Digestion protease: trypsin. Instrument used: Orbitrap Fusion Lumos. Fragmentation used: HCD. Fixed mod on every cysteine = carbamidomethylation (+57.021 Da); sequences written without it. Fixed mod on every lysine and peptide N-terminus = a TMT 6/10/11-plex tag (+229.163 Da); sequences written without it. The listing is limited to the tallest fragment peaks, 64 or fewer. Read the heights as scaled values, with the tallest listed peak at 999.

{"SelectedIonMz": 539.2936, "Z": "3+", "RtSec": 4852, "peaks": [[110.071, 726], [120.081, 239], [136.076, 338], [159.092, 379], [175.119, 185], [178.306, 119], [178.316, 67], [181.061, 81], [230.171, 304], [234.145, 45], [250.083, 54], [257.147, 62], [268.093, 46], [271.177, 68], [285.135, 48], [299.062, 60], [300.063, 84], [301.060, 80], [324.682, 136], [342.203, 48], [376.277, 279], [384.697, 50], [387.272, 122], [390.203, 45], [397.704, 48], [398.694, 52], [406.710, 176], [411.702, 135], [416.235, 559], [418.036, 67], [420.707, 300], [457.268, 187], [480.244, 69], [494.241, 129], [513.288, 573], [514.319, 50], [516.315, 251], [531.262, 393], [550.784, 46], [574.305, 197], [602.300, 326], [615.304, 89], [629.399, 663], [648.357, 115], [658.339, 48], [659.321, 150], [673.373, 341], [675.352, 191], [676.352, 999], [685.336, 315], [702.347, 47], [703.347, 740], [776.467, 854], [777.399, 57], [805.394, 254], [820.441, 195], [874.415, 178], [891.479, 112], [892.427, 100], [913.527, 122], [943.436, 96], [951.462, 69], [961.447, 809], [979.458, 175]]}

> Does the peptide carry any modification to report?
The answer is no.

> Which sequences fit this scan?
ADDATHFLEVIR, secure, 99%

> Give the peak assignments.
110.071 is immonium H; 120.081 is immonium F; 175.119 is y(1); 230.171 is whole tag; 271.177 is y(2)-NH3; 285.135 is internal HF; 342.203 is internal LEV; 387.272 is y(3); 390.203 is internal FLE; 411.702 is b(6)-H2O 2+; 416.235 is b(2); 420.707 is b(6) 2+; 457.268 is y(7) 2+; 494.241 is b(7) 2+; 516.315 is y(4); 531.262 is b(3); 550.784 is b(8) 2+; 574.305 is a(4); 602.300 is b(4); 615.304 is b(9) 2+; 629.399 is y(5); 658.339 is y(11) 2+; 675.352 is a(5); 685.336 is b(5)-H2O; 703.347 is b(5); 776.467 is y(6); 913.527 is y(7)